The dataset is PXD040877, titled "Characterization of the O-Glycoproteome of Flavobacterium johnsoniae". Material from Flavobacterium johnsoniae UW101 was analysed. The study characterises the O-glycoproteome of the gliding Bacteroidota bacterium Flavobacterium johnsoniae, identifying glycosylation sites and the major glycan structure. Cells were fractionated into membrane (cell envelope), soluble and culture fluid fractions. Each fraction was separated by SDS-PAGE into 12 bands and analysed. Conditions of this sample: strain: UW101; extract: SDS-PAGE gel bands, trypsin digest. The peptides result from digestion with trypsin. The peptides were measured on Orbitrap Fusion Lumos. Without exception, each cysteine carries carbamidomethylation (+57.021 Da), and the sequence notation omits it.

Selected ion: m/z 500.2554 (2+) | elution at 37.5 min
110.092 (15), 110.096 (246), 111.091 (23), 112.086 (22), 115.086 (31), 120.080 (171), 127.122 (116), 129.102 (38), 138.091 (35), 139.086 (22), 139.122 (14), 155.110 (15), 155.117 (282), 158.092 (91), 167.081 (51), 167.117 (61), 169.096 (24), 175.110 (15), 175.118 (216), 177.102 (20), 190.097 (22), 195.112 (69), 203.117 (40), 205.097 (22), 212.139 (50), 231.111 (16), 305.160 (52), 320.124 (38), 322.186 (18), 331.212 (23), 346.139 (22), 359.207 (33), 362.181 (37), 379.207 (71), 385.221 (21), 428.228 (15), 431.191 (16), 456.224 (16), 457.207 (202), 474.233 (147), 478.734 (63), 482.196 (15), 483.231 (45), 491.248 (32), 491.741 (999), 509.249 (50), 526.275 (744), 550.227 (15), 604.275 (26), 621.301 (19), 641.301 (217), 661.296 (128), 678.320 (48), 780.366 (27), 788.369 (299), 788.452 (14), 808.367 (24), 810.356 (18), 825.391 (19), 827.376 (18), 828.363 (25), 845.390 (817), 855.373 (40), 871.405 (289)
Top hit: [+26.0157]-KGFDFGFR
Confidence: 90%
Not ruled out: nothing close
PTMs: an acetaldehyde adduct on the N-terminus; Mass error: -1.2 ppm; Matched intensity: 80%; Bonds covered: 7 of 7; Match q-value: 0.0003; Source protein: TonB-dependent receptor (Fjoh_3901, A5FD15); Species: Flavobacterium johnsoniae
Fragment assignments:
immonium R-17 112.086
immonium F 120.080
a1 127.122
b1 155.117
y1-17 158.092
y1 175.118
GF-28 internal 177.102
b2-17 195.112
GF internal 205.097
b2 212.139
y2-17 305.160
GFD internal 320.124
y2 322.186
a3 331.212
b3 359.207
y3-17 362.181
y3 379.207
b4-18 456.224
b4-17 457.207
b4 474.233
prec-18^2 491.248
prec-17^2 491.741
y4-17 509.249
y4 526.275
b5-17 604.275
b5 621.301
y5 641.301
b6-17 661.296
b6 678.320
y6 788.369
b7-17 808.367
b7 825.391
y7-18 827.376
y7-17 828.363
y7 845.390